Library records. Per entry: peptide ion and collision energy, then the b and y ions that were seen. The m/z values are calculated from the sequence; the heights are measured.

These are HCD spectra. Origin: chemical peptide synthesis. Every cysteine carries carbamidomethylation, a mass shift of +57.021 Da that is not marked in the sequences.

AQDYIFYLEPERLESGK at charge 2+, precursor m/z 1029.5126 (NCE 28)
147.113 2 y(1)
200.103 16 b(2)
204.134 7 y(2)
291.166 24 y(3)
315.130 32 b(3)
420.209 6 y(4)
478.193 39 b(4)
533.293 5 y(5)
591.277 21 b(5)
689.394 8 y(6)
734.378 13 y(12)++
738.346 14 b(6)
790.920 11 y(13)++
872.451 34 y(14)++
901.409 14 b(7)
915.489 100 y(8)
927.949 2 b(15)++
929.965 22 y(15)++
993.994 4 y(16)++
1014.493 10 b(8)
1044.532 55 y(9)
1143.536 9 b(9)
1157.616 48 y(10)
1320.679 49 y(11)
1467.748 66 y(12)
1580.832 12 y(13)
1638.816 2 b(13)
1767.859 6 b(14)
1858.922 2 y(15)

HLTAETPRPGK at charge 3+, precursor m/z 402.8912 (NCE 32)
147.113 7 y(1)
204.134 5 y(2)
251.150 70 b(2)
276.642 1 b(5)++
277.674 13 y(5)++
301.187 19 y(3)
327.166 2 b(6)++
328.198 7 y(6)++
352.198 15 b(3)
392.719 2 y(7)++
423.235 32 b(4)
428.238 3 y(8)++
453.743 3 b(8)++
457.288 6 y(4)
478.762 5 y(9)++
530.780 4 b(10)++
552.278 33 b(5)
554.341 100 y(5)
653.325 1 b(6)
655.389 27 y(6)
784.431 22 y(7)
855.468 15 y(8)
956.516 6 y(9)

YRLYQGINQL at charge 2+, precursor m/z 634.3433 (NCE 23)
132.102 4 y(1)
260.160 16 y(2)
320.172 8 b(2)
374.203 25 y(3)
391.203 2 b(6)++
433.256 5 b(3)
447.745 8 b(7)++
504.767 19 b(8)++
544.309 9 y(5)
568.796 66 b(9)++
596.319 19 b(4)
672.367 7 y(6)
724.378 40 b(5)
781.399 19 b(6)
835.431 2 y(7)
894.483 100 b(7)
948.515 4 y(8)
1008.526 49 b(8)
1136.585 11 b(9)

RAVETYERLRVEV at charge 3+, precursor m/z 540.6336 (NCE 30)
118.086 42 y(1)
386.245 56 y(6)++
456.257 61 b(4)
503.259 24 b(8)++
532.298 22 y(8)++
557.304 37 b(5)
582.822 100 y(9)++
615.382 19 y(5)
647.344 11 y(10)++
696.878 15 y(11)++
720.367 24 b(6)
732.396 50 y(12)++
849.410 14 b(7)